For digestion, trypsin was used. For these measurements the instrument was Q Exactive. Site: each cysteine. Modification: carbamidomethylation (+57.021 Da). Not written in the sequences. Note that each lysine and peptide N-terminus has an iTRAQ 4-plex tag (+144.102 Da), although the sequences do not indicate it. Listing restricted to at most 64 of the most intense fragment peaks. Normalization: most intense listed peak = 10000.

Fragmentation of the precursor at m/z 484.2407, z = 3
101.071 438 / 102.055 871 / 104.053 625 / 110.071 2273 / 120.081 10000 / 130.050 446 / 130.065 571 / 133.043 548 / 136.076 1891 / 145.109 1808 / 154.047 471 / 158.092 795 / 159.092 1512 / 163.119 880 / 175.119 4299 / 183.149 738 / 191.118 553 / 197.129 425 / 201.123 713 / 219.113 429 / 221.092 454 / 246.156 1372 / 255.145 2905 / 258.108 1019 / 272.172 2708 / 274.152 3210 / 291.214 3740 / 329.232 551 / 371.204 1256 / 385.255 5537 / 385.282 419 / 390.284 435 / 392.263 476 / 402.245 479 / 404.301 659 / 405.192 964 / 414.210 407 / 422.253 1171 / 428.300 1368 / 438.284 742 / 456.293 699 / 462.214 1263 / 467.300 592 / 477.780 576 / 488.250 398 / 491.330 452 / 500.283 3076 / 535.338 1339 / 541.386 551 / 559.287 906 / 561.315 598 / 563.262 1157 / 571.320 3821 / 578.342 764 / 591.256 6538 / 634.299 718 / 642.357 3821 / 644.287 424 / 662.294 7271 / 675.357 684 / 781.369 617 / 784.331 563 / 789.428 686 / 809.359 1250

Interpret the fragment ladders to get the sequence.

The neutral mass of the precursor (m/z 484.2407, 3+) is 1449.700 Da.

Here is the y series, read from the C-terminus and starting from water plus a proton (19.018):
y1 175.119: +156.101 = R
y2 272.172: +97.053 = P
y3 385.255: +113.083 = L/I
y4 500.283: +115.028 = D
y5 571.320: +71.037 = A
y6 642.357: +71.037 = A
y7 789.428: +147.071 = F
Final y -> MH+: 661.28 = a gap, not read here

b ions read from the N-terminal end; the starting point is a proton (1.007):
b1 274.152: +273.145 = E with the terminal +144.10
b2 405.192: +131.040 = M
b3 462.214: +57.022 = G
b4 591.256: +129.042 = E
b5 662.294: +71.038 = A
b6 809.359: +147.065 = F

Result: EMGEAFAADIPR, 1449.704 Da (calculated). The mass differences alone cannot distinguish L from I.

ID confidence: firm
Ion assignments: 102.06: imm E, 104.05: imm M, 120.08: imm F, 145.11: cleaved tag, 158.09: y1-NH3, 175.12: y1, 191.12: AF-CO internal, 219.11: AF internal, 246.16: a1, 255.15: y2-NH3, 258.11: GEA internal, 272.17: y2, 274.15: b1, 385.26: y3, 405.19: b2, 462.21: b3, 500.28: y4, 563.26: a4, 571.32: y5, 591.26: b4, 634.30: a5, 642.36: y6, 644.29: b5-H2O, 662.29: b5, 781.37: a6, 789.43: y7, 809.36: b6